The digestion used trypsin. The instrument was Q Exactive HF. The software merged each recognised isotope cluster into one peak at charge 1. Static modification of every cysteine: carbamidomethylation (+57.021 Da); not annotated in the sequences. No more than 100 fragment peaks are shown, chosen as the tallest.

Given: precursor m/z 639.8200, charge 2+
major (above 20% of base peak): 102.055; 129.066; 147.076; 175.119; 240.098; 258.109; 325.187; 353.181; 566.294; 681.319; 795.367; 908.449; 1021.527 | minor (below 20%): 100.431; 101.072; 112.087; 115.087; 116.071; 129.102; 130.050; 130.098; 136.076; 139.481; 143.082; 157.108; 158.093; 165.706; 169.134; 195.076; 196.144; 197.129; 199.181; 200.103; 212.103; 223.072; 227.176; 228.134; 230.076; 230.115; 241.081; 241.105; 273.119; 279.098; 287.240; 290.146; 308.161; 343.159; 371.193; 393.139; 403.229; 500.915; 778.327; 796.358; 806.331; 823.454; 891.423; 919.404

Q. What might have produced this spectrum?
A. EQILNDYLDR
ID confidence: 99%

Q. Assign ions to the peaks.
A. 175.119: y(1) +R, 290.146: y(2) +D, 403.229: y(3) +L, 566.294: y(4) +Y, 681.319: y(5) +D, 795.367: y(6) +N, 908.449: y(7) +L, 1021.527: y(8) +I, 258.109: b(2) +EQ, 371.193: b(3) +I, 157.108: y(1)-H2O, 158.093: y(1)-NH3, 273.119: y(2)-NH3, 891.423: y(7)-NH3, 240.098: b(2)-H2O, 241.081: b(2)-NH3, 353.181: b(3)-H2O, 102.055: a(1), 230.115: a(2), 199.181: IL-CO internal, 227.176: IL internal, 228.134: LN internal, 230.076: ND internal, 279.098: DY internal, 343.159: LND internal, 393.139: NDY internal, 101.072: imm Q, 112.087: imm R-NH3, 136.076: imm Y